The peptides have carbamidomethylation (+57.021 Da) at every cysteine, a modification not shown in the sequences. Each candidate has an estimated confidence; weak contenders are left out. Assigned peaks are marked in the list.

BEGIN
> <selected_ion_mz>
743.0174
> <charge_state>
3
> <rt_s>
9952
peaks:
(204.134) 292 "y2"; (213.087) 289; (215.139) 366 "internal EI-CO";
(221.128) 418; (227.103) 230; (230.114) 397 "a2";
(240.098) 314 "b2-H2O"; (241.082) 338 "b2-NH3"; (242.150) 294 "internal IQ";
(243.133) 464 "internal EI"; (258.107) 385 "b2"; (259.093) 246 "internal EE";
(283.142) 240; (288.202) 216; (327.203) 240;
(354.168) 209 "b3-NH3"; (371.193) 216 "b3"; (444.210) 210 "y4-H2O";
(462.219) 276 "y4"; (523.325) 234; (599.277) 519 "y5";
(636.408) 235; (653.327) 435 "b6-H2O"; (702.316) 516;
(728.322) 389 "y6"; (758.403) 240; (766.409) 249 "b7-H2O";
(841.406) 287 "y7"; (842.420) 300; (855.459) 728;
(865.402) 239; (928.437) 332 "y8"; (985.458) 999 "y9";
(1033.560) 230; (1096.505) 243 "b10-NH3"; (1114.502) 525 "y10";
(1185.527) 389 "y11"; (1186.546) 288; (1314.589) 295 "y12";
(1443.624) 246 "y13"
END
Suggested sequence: QEIQTALEEAEGSLEHEEGK (secure)
Precursor mass error: +0.7 ppm; Intensity explained: 66%; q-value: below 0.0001; Taxon: Danio rerio; Measured neutral mass: 2226.030 Da

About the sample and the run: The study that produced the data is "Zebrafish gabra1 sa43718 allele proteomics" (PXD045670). Material from Danio rerio was analysed. TCA precipitation, PreOmics iST tryptic digestion, C18 nanoLC (180 min gradient), Q Exactive Plus DDA top10 positive mode, label-free spectral counts. Conditions of this sample: material: whole brain homogenate. Digestion protease: trypsin.